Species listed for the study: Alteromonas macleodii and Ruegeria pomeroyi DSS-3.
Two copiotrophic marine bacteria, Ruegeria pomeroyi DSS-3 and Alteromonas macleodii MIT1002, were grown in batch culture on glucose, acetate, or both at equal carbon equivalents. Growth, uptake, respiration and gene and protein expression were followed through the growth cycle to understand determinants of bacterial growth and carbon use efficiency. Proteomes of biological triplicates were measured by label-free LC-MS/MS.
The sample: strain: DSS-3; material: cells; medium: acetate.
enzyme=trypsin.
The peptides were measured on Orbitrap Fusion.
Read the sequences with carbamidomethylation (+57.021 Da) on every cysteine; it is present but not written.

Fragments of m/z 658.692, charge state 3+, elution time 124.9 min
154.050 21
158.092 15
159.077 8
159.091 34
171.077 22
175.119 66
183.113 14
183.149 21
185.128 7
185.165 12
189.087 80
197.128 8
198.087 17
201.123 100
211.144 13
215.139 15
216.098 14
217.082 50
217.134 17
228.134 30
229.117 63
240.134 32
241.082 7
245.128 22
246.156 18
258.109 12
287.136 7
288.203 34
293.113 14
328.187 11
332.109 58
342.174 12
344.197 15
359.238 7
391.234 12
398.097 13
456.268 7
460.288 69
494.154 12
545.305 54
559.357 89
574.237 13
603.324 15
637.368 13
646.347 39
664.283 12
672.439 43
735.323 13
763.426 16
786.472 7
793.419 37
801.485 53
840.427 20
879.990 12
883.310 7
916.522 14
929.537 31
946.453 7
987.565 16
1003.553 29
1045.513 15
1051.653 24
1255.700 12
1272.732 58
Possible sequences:
- SEDLEKPFVQELVTLAR	very high, 99%
Cleavages seen: 13 of 16; Protein: HTH-type transcriptional regulator MetR (metR, Q5LP37); Protein positions: 276-292; Taxon: Ruegeria pomeroyi; Order taken from the database: S1-E2, L4-E5, P7-F8
Peak labels: 175.119 = y1, 246.156 = y2, 359.238 = y3, 460.288 = y4, 559.357 = y5, 672.439 = y6, 801.485 = y7, 929.537 = y8, 1272.732 = y11, 217.082 = b2, 332.109 = b3, 574.237 = b5, 946.453 = b8, 1045.513 = b9, 158.092 = y1-NH3, 456.268 = y8-H2O 2+, 1255.700 = y11-NH3, 189.087 = a2, 183.113 = internal-VT-H2O, 185.128 = internal-LA, 197.128 = internal-TL-H2O, 201.123 = internal-VT, 215.139 = internal-TL, 217.134 = internal-PF-CO, 228.134 = internal-VQ, 229.117 = internal-DL, 245.128 = internal-PF, 258.109 = internal-QE, 344.197 = internal-PFV